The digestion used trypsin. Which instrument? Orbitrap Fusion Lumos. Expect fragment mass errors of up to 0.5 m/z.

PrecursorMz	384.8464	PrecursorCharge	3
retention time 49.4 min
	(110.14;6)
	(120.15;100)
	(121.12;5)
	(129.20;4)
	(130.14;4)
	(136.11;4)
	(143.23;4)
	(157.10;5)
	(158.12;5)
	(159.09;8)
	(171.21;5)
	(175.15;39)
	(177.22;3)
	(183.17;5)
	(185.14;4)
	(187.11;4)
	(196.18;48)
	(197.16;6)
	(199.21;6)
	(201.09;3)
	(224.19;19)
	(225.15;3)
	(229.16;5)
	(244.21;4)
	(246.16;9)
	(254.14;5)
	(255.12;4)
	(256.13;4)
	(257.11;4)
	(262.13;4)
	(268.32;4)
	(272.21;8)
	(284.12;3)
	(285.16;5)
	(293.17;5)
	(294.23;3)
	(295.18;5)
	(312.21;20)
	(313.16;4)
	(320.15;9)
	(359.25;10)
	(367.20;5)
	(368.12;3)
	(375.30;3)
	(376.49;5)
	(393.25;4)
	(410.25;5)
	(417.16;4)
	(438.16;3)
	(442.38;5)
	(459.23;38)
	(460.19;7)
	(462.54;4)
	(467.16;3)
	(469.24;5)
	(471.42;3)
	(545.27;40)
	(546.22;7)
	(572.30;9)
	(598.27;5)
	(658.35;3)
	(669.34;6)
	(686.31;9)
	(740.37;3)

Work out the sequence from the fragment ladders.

Precursor m/z 384.8464, charge 3+, neutral mass 1151.517 Da.

y-ion ladder, read starting at the C-terminus, from H2O plus a proton (19.018):
y1 175.15: +156.13 = R
y2 312.21: +137.06 = H
y3 459.23: +147.02 = F
y4 572.30: +113.07 = L/I
y5 686.31: +114.01 = N
What is left from the last y ion to MH+: 466.21 = a stretch that the mass alone does not identify

Starting from a proton (1.007), the b series reads from the N-terminus:
b ion 320.15: +319.14 = perhaps R + Y (order unknown)
b ion 467.16: +147.01 = a gap consistent with F, or M(+15.99)

From these steps alone: (319.14 Da)(147.01 Da)NLFHR. L = Leu or Ile.

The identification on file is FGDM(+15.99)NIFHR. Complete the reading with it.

The gap of 319.14 is FGD, calculated 319.117.
The gap of 147.01 is M(+15.99), calculated 147.035.
The peptide's calculated mass is 1151.518 Da.

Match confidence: 0.99
Fragment annotation: 175.15 (y1) | 312.21 (y2) | 459.23 (y3) | 572.30 (y4) | 686.31 (y5) | 320.15 (b3) | 467.16 (b4) | 158.12 (y1-17) | 295.18 (y2-17) | 187.11 (b2-18) | 110.14 (Imm-H) | 120.15 (Imm-F) | 460.19 (y3+i)